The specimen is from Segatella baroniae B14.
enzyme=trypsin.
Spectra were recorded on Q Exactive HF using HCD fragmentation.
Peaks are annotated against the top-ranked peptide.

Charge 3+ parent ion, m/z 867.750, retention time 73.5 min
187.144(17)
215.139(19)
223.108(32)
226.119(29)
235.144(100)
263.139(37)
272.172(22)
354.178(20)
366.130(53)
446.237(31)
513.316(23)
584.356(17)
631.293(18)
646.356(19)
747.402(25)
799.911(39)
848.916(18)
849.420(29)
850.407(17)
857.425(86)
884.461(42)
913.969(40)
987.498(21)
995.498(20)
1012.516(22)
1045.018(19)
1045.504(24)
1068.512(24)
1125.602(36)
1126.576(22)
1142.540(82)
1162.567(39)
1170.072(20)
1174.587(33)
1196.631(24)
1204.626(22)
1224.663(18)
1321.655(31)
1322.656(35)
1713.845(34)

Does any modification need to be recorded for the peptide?
No modification to report.

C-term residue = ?
K, that is, lysine.

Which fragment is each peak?
m/z 446.237: y4
m/z 646.356: y6 +SI
m/z 747.402: y7 +T
m/z 884.461: y8 +H
m/z 1012.516: y9 +Q
m/z 1125.602: y10 +L
m/z 1224.663: y11 +V
m/z 799.911: y15^2+
m/z 1713.845: y16 +D
m/z 857.425: y16^2+
m/z 913.969: y17^2+ +L
m/z 987.498: y18^2+ +F
m/z 1045.018: y19^2+ +D
m/z 1170.072: y21^2+ +SY
m/z 263.139: b2 +YV
m/z 995.498: y9-17
m/z 848.916: y16-17^2+
m/z 235.144: a2
m/z 366.130: internal SYD
m/z 849.420: y16-17^2+ iso1

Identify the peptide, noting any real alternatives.
YVSYDFLDGTSEVLQHTSIANNK
Conf.: 99%